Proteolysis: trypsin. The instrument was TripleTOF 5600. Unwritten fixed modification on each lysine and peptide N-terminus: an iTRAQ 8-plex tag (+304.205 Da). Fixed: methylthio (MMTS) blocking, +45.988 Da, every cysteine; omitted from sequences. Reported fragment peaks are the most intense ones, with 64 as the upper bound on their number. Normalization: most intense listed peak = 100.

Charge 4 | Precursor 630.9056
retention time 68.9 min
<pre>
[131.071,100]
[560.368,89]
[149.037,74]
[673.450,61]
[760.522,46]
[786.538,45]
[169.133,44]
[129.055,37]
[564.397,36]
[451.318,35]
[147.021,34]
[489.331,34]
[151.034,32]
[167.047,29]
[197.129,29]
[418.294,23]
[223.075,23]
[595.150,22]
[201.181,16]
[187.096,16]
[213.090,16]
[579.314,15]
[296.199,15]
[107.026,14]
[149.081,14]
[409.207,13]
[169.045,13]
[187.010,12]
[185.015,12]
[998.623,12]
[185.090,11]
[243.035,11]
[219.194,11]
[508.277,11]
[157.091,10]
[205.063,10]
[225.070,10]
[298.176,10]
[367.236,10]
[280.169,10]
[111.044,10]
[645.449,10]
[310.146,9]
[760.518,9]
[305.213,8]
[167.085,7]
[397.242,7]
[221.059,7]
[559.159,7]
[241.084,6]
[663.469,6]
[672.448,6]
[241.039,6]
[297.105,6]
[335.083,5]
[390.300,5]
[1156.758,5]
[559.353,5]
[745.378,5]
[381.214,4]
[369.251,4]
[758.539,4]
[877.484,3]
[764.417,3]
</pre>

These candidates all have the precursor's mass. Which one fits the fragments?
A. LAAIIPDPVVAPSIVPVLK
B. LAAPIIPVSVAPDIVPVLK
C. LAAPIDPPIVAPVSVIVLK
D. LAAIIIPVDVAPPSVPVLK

A

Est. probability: 99%
Peak identities:
* 296.199 = int. PVV
* 298.176 = int. PSI
* 305.213 = tag ion
* 367.236 = int. PVVA
* 369.251 = int. AAII
* 390.300 = a1
* 397.242 = int. PSIV
* 409.207 = int. PDPV
* 418.294 = b1
* 451.318 = y1
* 489.331 = b2
* 508.277 = int. PDPVV
* 560.368 = b3
* 564.397 = y2
* 579.314 = int. PDPVVA
* 663.469 = y3
* 673.450 = b4
* 758.539 = a5
* 760.522 = y4
* 786.538 = b5
* 998.623 = b7
* 1156.758 = y8